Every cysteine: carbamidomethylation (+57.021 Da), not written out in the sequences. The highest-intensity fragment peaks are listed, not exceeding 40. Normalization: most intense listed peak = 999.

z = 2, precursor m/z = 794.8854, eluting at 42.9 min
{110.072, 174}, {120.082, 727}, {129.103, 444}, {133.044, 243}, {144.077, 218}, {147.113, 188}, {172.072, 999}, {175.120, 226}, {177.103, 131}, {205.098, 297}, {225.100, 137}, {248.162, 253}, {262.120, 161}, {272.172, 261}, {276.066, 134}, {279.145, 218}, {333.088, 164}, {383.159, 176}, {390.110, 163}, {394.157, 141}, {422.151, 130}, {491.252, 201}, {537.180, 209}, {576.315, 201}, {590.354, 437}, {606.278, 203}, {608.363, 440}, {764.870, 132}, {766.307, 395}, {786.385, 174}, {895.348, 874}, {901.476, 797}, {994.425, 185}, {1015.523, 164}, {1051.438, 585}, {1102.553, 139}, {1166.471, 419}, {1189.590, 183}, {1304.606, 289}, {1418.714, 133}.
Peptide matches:
1) (+43.01)-QIDSSNPEVSEGKR, probability 75%
2) something else, probability 25%
Neutral mass: 1587.756 Da
Fragment matches: 175.120 y1 | 576.315 y5 | 901.476 y8 | 1015.523 y9 | 1102.553 y10 | 1189.590 y11 | 1304.606 y12 | 172.072 b1 | 383.159 b3-NH3 | 144.077 a1

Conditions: Biological source: Nematostella vectensis. Experimental condition: material: whole polyps (3 females pooled); strain: North Carolina population; treatment: control (20 °C, normal conditions). Enzyme used for proteolysis: trypsin. MS/MS on Q Exactive, fragmentation by HCD.